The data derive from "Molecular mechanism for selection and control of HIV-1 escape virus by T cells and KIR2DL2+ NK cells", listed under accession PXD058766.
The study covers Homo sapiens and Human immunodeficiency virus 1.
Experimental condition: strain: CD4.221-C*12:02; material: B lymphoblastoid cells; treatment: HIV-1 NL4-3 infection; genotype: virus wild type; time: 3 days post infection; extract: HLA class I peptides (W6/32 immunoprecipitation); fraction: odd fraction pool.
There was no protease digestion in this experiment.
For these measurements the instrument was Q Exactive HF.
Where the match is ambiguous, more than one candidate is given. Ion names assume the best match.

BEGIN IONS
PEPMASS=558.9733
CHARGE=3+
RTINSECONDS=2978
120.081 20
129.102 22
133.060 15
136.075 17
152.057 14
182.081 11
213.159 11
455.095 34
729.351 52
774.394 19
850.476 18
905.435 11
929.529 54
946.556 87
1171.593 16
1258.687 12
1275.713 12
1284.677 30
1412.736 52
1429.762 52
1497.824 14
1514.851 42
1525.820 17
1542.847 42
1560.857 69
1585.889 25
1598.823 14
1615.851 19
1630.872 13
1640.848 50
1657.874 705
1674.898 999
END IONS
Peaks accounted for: 133.060: y1 +N, 946.556: y7, 1275.713: y10 +LTD, 729.351: b6, 1429.762: b11, 1542.847: b12 +L, 929.529: y7-NH3, 1258.687: y10-NH3, 1171.593: b9-NH3, 1284.677: b10-NH3, 1412.736: b11-NH3, 1525.820: b12-NH3, 1514.851: a12, 1674.898: precursor, 120.081: imm F
Candidate peptides:
- RNELTDRRFLQLN (prob. 90%)
PTMs: none
Share of listed intensity explained: 58%
Bonds covered: 4 of 12
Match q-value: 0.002
Taxon: Homo sapiens
Neutral mass: 1673.898 Da
Order not fixed by the main ion series: R1-E3, L4-D6, R7-Q11